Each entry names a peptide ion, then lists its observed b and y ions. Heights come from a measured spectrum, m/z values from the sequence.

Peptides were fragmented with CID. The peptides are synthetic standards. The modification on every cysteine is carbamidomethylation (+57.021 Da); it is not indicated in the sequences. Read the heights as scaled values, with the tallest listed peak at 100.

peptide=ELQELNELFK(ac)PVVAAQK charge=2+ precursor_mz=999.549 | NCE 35
MZ=346.208|INT=7 y3
MZ=371.193|INT=2 b3
MZ=417.246|INT=21 y4
MZ=441.774|INT=2 y8^2
MZ=500.235|INT=1 b4
MZ=516.314|INT=8 y5
MZ=571.850|INT=2 y10^2
MZ=613.319|INT=4 b5
MZ=692.361|INT=2 b11^2
MZ=693.393|INT=2 y12^2
MZ=712.435|INT=100 y7
MZ=727.362|INT=3 b6
MZ=791.430|INT=2 b13^2
MZ=856.405|INT=10 b7
MZ=862.467|INT=3 b15^2
MZ=878.486|INT=5 y15^2
MZ=882.541|INT=48 y8
MZ=926.496|INT=3 b16^2
MZ=935.028|INT=4 y16^2
MZ=969.489|INT=17 b8
MZ=1029.609|INT=39 y9
MZ=1116.557|INT=17 b9
MZ=1142.693|INT=21 y10
MZ=1271.736|INT=11 y11
MZ=1286.663|INT=56 b10
MZ=1383.715|INT=2 b11
MZ=1385.779|INT=16 y12
MZ=1482.784|INT=8 b12
MZ=1498.863|INT=3 y13
MZ=1581.852|INT=15 b13
MZ=1627.905|INT=3 y14
MZ=1652.889|INT=9 b14
MZ=1723.927|INT=3 b15
MZ=1755.964|INT=2 y15
MZ=1851.985|INT=4 b16

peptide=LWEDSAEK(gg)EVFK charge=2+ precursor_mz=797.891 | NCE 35
MZ=294.181|INT=17 y2
MZ=300.171|INT=42 b2
MZ=393.250|INT=16 y3
MZ=429.213|INT=11 b3
MZ=482.759|INT=1 y7^2
MZ=522.292|INT=31 y4
MZ=526.275|INT=4 y8^2
MZ=544.240|INT=17 b4
MZ=583.788|INT=2 y9^2
MZ=601.770|INT=2 b9^2
MZ=631.272|INT=9 b5
MZ=648.309|INT=29 y10^2
MZ=651.304|INT=1 b10^2
MZ=702.309|INT=13 b6
MZ=724.838|INT=3 b11^2
MZ=741.349|INT=81 y11^2
MZ=764.430|INT=51 y5
MZ=831.352|INT=11 b7
MZ=893.473|INT=57 y6
MZ=964.510|INT=42 y7
MZ=1051.542|INT=62 y8
MZ=1073.490|INT=21 b8
MZ=1166.569|INT=72 y9
MZ=1202.532|INT=14 b9
MZ=1295.611|INT=100 y10
MZ=1301.601|INT=26 b10
MZ=1448.669|INT=21 b11
MZ=1481.691|INT=1 y11

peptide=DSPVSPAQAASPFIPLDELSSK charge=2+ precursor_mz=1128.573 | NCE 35
MZ=434.261|INT=2 y4
MZ=486.219|INT=2 b5
MZ=563.304|INT=3 y5
MZ=654.309|INT=2 b7
MZ=678.330|INT=3 y6
MZ=782.368|INT=5 b8
MZ=791.415|INT=3 y7
MZ=837.441|INT=1 y16^2
MZ=853.405|INT=9 b9
MZ=885.967|INT=27 y17^2
MZ=888.467|INT=100 y8
MZ=924.442|INT=16 b10
MZ=929.483|INT=31 y18^2
MZ=1001.551|INT=9 y9
MZ=1011.474|INT=31 b11
MZ=1027.544|INT=54 y20^2
MZ=1071.060|INT=8 y21^2
MZ=1148.620|INT=3 y10
MZ=1245.672|INT=72 y11
MZ=1255.595|INT=4 b13
MZ=1332.705|INT=37 y12
MZ=1368.679|INT=39 b14
MZ=1403.742|INT=20 y13
MZ=1474.779|INT=15 y14
MZ=1578.816|INT=1 b16
MZ=1602.837|INT=3 y15
MZ=1693.843|INT=1 b17
MZ=1770.927|INT=9 y17
MZ=1857.959|INT=4 y18
MZ=1935.970|INT=2 b19